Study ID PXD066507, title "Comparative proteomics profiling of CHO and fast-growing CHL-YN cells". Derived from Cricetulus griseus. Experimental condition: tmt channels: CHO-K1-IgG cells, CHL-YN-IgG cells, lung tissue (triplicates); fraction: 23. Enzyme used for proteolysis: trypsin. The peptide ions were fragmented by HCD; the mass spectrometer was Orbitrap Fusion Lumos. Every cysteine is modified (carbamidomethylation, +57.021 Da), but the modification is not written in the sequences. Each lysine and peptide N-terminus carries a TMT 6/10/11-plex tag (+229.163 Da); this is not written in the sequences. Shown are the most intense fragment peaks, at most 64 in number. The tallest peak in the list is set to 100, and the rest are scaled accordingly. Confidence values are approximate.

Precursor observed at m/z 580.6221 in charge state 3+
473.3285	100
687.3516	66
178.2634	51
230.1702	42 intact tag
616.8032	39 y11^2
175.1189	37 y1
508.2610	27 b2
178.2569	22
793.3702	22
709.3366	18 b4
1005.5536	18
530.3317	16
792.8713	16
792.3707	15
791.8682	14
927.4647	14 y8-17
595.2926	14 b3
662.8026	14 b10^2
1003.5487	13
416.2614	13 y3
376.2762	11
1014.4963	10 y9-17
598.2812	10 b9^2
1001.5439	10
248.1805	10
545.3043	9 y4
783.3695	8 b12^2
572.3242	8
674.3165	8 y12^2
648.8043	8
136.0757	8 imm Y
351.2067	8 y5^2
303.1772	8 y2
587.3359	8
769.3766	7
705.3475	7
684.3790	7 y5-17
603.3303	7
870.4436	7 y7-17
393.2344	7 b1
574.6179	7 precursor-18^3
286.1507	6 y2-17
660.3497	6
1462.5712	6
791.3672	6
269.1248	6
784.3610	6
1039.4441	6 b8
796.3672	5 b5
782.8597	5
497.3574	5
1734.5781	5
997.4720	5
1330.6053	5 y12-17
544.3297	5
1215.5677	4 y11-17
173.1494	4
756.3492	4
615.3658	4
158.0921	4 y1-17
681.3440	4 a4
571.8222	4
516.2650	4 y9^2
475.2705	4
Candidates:
  YDSNSGGEREIQR: 99%
Modified residues: only the fixed ones
Formula: C68[13C]4H115N22[15N]O27
Calculated mass: 1738.8437 Da
Error: +0.4 ppm
Matched intensity: 41%
Bonds covered: 10 of 12
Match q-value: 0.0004
Organism: Cricetulus griseus